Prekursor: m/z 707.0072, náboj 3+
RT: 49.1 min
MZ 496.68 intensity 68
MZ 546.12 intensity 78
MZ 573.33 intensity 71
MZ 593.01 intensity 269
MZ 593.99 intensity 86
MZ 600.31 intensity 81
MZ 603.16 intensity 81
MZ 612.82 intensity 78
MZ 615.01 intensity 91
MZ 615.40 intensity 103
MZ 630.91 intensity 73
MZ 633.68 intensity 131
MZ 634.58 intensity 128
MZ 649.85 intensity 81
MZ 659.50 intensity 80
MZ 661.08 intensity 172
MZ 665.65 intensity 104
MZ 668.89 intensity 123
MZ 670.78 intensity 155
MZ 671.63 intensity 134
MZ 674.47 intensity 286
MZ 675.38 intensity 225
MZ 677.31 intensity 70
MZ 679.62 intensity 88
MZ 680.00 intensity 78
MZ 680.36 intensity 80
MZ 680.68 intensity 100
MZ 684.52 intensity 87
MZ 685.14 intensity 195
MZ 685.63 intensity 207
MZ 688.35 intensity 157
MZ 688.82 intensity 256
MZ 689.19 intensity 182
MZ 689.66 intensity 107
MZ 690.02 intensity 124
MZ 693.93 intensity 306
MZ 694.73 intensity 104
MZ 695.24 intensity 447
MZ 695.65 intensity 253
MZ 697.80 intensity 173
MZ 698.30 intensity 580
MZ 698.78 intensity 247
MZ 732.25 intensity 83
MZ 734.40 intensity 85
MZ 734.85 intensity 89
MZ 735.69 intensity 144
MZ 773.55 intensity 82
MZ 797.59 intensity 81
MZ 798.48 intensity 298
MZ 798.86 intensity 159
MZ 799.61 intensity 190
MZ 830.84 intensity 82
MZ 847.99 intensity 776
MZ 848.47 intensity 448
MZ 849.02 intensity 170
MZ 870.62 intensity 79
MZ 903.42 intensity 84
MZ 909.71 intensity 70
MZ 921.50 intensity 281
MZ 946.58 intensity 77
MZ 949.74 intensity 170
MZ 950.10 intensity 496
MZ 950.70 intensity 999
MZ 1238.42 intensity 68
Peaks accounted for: y11(2+) at 603.16; y12(2+) at 661.08; y13(2+) at 734.85; y14(2+) at 798.48; y15(2+) at 847.99; y16(2+) at 921.50; y17(2+) at 950.10; y7 or b14(2+) at 773.55
Likeliest peptide: GYGFVQFDTEDSAKNAIEK (confidence 0.99)
Mods: none
Formula: C94H139N23O33
Precursor mass error: +4.3 ppm
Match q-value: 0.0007
Observed mass: 2118.000 Da

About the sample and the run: Taxon: Arabidopsis thaliana. Conditions of this sample: strain: Col-0; material: seedlings; time: 12 days growth; extract: Strep-Tactin affinity purification of TST-AGO1 complexes. Proteolysis was carried out with trypsin. Recorded with CID fragmentation (instrument: Orbitrap Fusion). Fragment tolerance: 0.5 m/z.